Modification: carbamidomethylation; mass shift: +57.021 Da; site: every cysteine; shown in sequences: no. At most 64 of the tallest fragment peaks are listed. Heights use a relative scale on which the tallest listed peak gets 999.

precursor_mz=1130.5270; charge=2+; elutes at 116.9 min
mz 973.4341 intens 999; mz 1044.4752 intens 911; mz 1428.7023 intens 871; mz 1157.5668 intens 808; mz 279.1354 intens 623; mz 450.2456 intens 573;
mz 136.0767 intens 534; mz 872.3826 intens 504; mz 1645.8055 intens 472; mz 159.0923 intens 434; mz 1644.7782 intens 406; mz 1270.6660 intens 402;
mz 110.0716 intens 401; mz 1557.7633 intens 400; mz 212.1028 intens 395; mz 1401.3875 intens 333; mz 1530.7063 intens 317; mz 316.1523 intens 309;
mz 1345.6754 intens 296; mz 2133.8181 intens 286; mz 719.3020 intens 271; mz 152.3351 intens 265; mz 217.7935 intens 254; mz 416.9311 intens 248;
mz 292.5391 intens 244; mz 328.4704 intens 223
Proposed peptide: SLDWNSEGTLLATGSYDGFAR
Conf.: 99%
Also possible: none
Monoisotopic mass: 2259.0444 Da
Precursor mass error: -2.2 ppm
Bonds covered: 10 of 20
Organism: Mus musculus
Cleavage: one end was not made by the enzyme
Residues whose order the peaks leave open: S1-D3, W4-N5, G8-T9, G14-D17, G18-R21
Annotated peaks:
- immonium Y, 136.0767
- immonium W, 159.0923
- b3, 316.1523
- y4, 450.2456
- y8, 872.3826
- y9, 973.4341
- y10, 1044.4752
- y11, 1157.5668
- y12, 1270.6660
- y14, 1428.7023
- y15, 1557.7633
- y16, 1644.7782

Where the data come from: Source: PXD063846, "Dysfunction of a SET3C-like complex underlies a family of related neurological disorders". The biological material was derived from Mus musculus. Experimental condition: strain: Flp-In T-REx 293; material: cells; genotype: TBLR1 knockout; treatment: bait: wild-type TBLR1-mCherry. The protein sample was treated with trypsin for digestion. Method used for fragmentation: HCD.